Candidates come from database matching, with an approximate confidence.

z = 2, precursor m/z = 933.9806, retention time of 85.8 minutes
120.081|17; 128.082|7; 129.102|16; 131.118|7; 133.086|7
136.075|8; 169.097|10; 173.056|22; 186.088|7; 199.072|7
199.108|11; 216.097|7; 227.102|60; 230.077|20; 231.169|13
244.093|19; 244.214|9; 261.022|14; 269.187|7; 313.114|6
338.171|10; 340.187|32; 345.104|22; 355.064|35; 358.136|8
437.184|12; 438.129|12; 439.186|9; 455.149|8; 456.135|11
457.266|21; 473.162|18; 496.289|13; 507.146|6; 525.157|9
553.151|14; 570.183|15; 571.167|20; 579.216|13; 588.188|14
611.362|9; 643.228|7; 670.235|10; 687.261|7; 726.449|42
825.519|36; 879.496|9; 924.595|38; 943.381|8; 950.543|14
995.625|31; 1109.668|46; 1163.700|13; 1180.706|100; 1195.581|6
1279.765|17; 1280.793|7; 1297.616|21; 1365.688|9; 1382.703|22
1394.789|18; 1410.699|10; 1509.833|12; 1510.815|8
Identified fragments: 231.169 is y2 +IV, 457.266 is y4 +PE, 726.449 is y6 +RL, 825.519 is y7 +V, 924.595 is y8 +V, 995.625 is y9 +A, 1109.668 is y10 +N, 1180.706 is y11 +A, 1279.765 is y12 +V, 1394.789 is y13 +D, 1509.833 is y14 +D, 173.056 is b2 +DG, 244.093 is b3 +A, 358.136 is b4 +N, 473.162 is b5 +D, 588.188 is b6 +D, 687.261 is b7 +V, 943.381 is b10 +ANA, 1297.616 is b13 +VVR, 1410.699 is b14 +L, 455.149 is b5-18, 456.135 is b5-17, 570.183 is b6-18, 571.167 is b6-17, 670.235 is b7-17, 216.097 is a3, 1382.703 is a14, 186.088 is internal-AN, 199.108 is internal-PE-28, 227.102 is internal-PE, 230.077 is internal-ND, 340.187 is internal-LPE, 345.104 is internal-NDD, 496.289 is internal-RLPE
Match: DGANDDVANAVVRLPEIV
P(correct): 0.99
Not ruled out: -
Formula: C79H131N23O29; Calculated mass: 1865.9483 Da; Precursor error: -0.9 ppm; Bond coverage: 14 of 17; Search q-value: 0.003; Observed mass: 1865.947 Da; Residues the ladder does not order: D1-G2, P15-E16, I17-V18

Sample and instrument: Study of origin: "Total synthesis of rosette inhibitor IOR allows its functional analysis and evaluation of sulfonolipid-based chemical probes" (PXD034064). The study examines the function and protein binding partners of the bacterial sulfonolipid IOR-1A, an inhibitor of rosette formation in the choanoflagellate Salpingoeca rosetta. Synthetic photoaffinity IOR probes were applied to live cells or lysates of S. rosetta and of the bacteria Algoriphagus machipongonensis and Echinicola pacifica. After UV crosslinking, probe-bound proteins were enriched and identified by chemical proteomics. The sample was digested using trypsin.